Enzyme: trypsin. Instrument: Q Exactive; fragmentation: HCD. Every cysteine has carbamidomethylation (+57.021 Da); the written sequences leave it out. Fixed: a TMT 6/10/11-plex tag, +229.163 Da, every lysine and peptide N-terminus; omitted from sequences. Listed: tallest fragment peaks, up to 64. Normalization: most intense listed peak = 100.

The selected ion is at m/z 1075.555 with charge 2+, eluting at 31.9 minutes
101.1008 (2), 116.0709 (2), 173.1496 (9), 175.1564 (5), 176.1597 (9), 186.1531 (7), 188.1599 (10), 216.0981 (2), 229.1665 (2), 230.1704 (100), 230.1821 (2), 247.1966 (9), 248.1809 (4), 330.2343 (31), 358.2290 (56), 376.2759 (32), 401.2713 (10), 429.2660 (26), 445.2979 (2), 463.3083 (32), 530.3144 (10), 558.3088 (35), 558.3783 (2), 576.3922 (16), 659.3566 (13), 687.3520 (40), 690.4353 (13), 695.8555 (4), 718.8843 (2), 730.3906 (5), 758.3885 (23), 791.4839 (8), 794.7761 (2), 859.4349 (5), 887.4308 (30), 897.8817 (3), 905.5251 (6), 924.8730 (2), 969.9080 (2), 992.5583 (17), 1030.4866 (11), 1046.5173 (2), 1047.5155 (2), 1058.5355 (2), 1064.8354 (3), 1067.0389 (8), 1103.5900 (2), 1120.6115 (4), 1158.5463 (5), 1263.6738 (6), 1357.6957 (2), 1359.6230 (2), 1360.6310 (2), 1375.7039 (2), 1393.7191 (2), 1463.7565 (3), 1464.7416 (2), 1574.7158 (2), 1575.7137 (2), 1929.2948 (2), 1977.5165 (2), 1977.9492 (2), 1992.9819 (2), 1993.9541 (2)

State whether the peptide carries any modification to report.
Yes, namely methylation on E7.

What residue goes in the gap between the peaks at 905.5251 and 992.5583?
A residue mass of 87.0320, that of serine (S), matches the observed gap of 87.0332.

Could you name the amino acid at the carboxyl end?
It is lysine (K).

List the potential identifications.
QAEEAEE[+14.0157]QSNTNLSK
Probability: 90%
Other contenders: n/a

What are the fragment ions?
internal QS = 216.0981; cleaved tag = 230.1704; a1 = 330.2343; b1 = 358.2290; y1 = 376.2759; a2 = 401.2713; b2 = 429.2660; y2-18 = 445.2979; y2 = 463.3083; a3 = 530.3144; b3 = 558.3088; y3-18 = 558.3783; y3 = 576.3922; a4 = 659.3566; b4 = 687.3520; y4 = 690.4353; a5 = 730.3906; b5 = 758.3885; y5 = 791.4839; a6 = 859.4349; b6 = 887.4308; y6 = 905.5251; y7 = 992.5583; b7 = 1030.4866; parent-17^2 = 1067.0389; y8-17 = 1103.5900; y8 = 1120.6115; b8 = 1158.5463; y9 = 1263.6738; b10 = 1359.6230; b10 M+1 = 1360.6310; y11 = 1463.7565; b12 = 1574.7158; b12 M+1 = 1575.7137

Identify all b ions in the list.
b1, b2, b3, b4, b5, b6, b7, b8, b10 and b12.

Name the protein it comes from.
Myosin-2 (Myh2, G3UW82), residues 1888 to 1902.

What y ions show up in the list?
y1, y2, y3, y4, y5, y6, y7, y8, y9 and y11.

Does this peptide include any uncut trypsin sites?
No missed sites.